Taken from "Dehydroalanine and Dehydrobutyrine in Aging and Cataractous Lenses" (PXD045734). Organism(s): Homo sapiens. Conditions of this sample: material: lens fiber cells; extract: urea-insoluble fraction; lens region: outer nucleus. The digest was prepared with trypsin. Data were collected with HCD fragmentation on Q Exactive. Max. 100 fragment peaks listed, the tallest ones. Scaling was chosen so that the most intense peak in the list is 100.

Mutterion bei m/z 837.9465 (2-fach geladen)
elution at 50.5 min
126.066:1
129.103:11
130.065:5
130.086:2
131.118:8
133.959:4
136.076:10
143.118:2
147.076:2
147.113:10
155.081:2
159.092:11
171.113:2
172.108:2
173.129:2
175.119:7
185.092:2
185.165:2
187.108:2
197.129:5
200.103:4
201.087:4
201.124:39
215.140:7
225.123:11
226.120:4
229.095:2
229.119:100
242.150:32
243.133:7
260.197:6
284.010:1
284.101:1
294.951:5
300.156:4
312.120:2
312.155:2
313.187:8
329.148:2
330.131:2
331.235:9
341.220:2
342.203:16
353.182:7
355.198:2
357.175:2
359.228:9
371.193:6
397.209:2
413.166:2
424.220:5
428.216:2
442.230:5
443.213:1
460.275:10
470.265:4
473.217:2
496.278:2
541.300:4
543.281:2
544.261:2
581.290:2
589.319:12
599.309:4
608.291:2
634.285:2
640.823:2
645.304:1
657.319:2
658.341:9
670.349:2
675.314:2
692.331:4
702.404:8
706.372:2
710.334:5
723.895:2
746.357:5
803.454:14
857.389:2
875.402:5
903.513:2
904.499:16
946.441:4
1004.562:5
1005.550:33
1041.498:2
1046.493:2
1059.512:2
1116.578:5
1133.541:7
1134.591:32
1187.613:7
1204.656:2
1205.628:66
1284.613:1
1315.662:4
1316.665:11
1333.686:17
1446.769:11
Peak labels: {"147.113": "y1", "260.197": "y2", "331.235": "y3", "460.275": "y4", "589.319": "y5", "702.404": "y6", "803.454": "y7", "904.499": "y8", "1005.550": "y9", "1134.591": "y10", "1205.628": "y11", "1333.686": "y12", "1446.769": "y13", "723.895": "y13²⁺", "229.119": "b2", "342.203": "b3", "470.265": "b4", "541.300": "b5", "129.103": "y1-H2O", "130.086": "y1-NH3", "1116.578": "y10-H2O", "1187.613": "y11-H2O", "1316.665": "y12-NH3", "658.341": "y12-H2O²⁺", "201.124": "a2", "172.108": "QA-CO internal", "197.129": "TL-H2O internal", "200.103": "QA internal", "201.087": "AQ[Deamidated] internal", "215.140": "TL internal", "225.123": "EL-H2O internal", "242.150": "LQ internal", "243.133": "EL internal", "312.120": "EQ[Deamidated]A-H2O internal", "313.187": "LQA internal", "329.148": "QAQ[Deamidated] internal", "330.131": "EQ[Deamidated]A internal", "353.182": "ELQ-H2O internal", "371.193": "ELQ internal", "442.230": "ELQA internal", "443.213": "LEQ[Deamidated]A internal"}
Best match: VELQAQ[Deamidated]TTTLEQ[Deamidated]AIK
Conf.: 0.99
PTMs: deamidation on Q6 and deamidation on Q12
Formula: C72H123N17O28
Backbone bonds with an ion: 13 of 14
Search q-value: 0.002
Residues the ladder does not order: V1-E2